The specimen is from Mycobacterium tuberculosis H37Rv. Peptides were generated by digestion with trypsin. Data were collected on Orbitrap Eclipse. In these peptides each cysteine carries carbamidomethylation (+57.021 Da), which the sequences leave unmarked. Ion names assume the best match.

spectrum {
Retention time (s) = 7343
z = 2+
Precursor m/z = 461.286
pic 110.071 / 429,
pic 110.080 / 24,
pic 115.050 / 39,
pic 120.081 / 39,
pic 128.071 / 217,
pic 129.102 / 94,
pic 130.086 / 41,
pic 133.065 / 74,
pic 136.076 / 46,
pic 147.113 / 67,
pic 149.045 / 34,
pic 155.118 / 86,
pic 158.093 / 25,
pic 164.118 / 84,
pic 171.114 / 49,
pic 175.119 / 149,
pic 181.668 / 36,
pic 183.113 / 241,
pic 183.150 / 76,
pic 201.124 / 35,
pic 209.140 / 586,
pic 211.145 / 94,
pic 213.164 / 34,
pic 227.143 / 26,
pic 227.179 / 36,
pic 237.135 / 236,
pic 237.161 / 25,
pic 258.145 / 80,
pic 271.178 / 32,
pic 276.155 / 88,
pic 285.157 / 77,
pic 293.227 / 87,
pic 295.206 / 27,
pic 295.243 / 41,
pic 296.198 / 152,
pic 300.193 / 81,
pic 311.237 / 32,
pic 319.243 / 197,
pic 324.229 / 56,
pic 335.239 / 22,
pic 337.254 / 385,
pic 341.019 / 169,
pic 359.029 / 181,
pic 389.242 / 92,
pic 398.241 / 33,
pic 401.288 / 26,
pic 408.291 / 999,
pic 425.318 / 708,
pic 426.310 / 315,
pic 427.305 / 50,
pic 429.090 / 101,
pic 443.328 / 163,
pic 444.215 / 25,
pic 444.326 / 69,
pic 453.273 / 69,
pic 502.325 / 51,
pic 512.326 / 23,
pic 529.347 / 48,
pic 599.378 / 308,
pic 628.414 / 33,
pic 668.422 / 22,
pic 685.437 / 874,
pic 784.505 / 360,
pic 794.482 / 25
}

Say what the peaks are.
175.119 → y(1)
401.288 → y(3)
529.347 → y(4)
628.414 → y(5)
685.437 → y(6)
784.505 → y(7)
237.135 → b(2)
158.093 → y(1)-NH3
271.178 → y(2)-NH3
209.140 → a(2)
285.157 → internal GVQ
398.241 → internal GVQL
110.071 → imm H

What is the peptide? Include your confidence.
HVGVQLLR
Match confidence: confident

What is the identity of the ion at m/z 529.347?
Ion: y(4). m/z: 529.347. Corresponds to the last 4 residues (QLLR), charge 1+.

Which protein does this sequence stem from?
F420H(2)-dependent quinone reductase Rv1261c (Rv1261c, P9WP13), residues 10 to 17.